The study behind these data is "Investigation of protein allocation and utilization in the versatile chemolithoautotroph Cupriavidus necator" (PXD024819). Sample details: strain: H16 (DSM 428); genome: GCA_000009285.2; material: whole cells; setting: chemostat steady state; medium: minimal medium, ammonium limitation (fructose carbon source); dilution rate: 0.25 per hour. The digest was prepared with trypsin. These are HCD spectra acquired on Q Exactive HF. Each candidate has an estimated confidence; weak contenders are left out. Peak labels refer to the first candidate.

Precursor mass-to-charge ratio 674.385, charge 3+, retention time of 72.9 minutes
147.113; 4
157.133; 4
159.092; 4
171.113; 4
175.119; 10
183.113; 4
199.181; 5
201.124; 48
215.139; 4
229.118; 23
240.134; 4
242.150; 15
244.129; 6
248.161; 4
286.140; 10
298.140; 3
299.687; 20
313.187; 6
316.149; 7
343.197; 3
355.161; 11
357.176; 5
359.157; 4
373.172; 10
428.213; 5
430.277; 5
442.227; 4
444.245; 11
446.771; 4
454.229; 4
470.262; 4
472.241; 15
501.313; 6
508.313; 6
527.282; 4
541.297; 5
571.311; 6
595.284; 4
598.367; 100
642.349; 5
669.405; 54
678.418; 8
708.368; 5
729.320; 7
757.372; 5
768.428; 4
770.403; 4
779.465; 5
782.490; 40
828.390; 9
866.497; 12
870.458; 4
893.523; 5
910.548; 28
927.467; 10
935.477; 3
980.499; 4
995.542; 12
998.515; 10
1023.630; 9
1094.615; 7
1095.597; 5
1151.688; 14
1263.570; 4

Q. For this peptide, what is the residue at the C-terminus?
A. Arginine, written R.

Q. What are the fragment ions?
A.
VA internal	171.113
y1+	175.119
a2+	201.124
b2+	229.118
APA internal	240.134
LQ internal	242.150
SGV internal	244.129
VAD internal	286.140
b3-H2O+	298.140
y6++	299.687
ALQ internal	313.187
b3+	316.149
SGVV internal	343.197
b4-H2O+	355.161
ADIG internal	357.176
b4+	373.172
y4+	430.277
a5+	444.245
b5-H2O+	454.229
b5+	472.241
y5+	501.313
b6+	571.311
y6+	598.367
b7+	642.349
y7+	669.405
b8+	757.372
y8+	782.490
b9+	870.458
y9-NH3+	893.523
y9+	910.548
b11-H2O+	980.499
b11+	998.515
y10+	1023.630
y12+	1151.688

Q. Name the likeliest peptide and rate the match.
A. DLSGVVADIGALQLAPAALAR (high)

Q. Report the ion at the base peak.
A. The signal at m/z 598.367 is annotated y6+: the last 6 residues (PAALAR), charge 1+.

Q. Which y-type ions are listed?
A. y1, y4, y5, y6, y7, y8, y9, y10 and y12.